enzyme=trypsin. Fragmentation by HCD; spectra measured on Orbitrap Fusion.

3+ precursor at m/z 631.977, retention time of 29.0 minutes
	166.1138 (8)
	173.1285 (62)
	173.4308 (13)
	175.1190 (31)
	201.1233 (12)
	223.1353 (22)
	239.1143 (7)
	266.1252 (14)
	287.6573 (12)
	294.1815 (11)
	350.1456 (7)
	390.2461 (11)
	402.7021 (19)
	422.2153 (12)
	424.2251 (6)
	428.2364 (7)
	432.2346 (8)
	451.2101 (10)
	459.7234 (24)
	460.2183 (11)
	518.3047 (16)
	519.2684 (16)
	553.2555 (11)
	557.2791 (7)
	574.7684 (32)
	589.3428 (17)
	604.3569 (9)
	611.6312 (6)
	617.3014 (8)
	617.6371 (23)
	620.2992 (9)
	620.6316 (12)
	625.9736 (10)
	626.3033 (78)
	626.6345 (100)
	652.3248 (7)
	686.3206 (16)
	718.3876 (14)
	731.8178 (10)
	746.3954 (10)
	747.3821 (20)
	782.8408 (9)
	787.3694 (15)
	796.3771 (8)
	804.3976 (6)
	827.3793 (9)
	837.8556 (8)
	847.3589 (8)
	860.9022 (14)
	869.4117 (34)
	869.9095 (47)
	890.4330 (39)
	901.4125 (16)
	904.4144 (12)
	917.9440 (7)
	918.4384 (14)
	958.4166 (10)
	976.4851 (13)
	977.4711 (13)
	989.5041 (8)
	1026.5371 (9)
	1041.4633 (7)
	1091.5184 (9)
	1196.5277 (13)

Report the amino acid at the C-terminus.
R = arginine.

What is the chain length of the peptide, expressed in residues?
The peptide has 15 residues.

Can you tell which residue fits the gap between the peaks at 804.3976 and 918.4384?
The gap equals 114.0408 and corresponds to asparagine (N), which has a residue mass of 114.0429.

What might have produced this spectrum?
RFQSINTENTEENRR (99%)

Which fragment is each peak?
175.1190 y1; 166.1138 y2++; 223.1353 y3++; 287.6573 y4++; 804.3976 y6; 402.7021 y6++; 918.4384 y7; 459.7234 y7++; 574.7684 y9++; 869.4117 y14++; 432.2346 b3; 519.2684 b4; 746.3954 b6; 424.2251 b7++; 976.4851 b8; 428.2364 y3-NH3; 557.2791 y4-NH3; 686.3206 y5-NH3; 787.3694 y6-NH3; 901.4125 y7-NH3; 451.2101 y7-NH3++; 860.9022 y14-NH3++; 625.9736 p-H2O+++; 626.3033 p-NH3+++; 626.6345 p-NH3+++ isotope; 869.9095 y14++ isotope

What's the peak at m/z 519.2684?
m/z 519.2684 is due to b4, that is, the first 4 residues (RFQS), charge 1+.

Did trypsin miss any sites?
2 missed, following R1 and R14.

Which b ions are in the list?
b3, b4, b6, b7 and b8.